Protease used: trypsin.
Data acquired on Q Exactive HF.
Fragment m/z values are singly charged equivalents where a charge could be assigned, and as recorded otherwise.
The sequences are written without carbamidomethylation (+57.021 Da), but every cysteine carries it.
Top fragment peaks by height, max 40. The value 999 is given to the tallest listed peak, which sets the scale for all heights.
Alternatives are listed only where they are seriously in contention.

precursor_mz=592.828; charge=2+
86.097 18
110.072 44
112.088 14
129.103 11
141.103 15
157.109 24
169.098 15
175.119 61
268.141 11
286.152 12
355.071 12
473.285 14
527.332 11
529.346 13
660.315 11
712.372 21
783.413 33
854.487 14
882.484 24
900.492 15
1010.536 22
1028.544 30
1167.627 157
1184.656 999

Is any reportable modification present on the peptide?
No, none.

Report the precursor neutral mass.
In daltons, 1183.641, from (m/z − 1.00728) × 2.

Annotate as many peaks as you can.
175.119 is y1 | 473.285 is y4 | 900.492 is y8 | 1028.544 is y9 | 712.372 is b6 | 783.413 is b7 | 882.484 is b8 | 1010.536 is b9 | 157.109 is y1-18 | 286.152 is y2-17 | 268.141 is b2-17 | 854.487 is a8 | 1184.656 is p | 112.088 is imm. R-17

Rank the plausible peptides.
RQAVQEAVQR - 0.99

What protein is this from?
Oxidative stress defense protein (SRIMR7_31100, A0ABY3Z9N4), residues 156 to 165.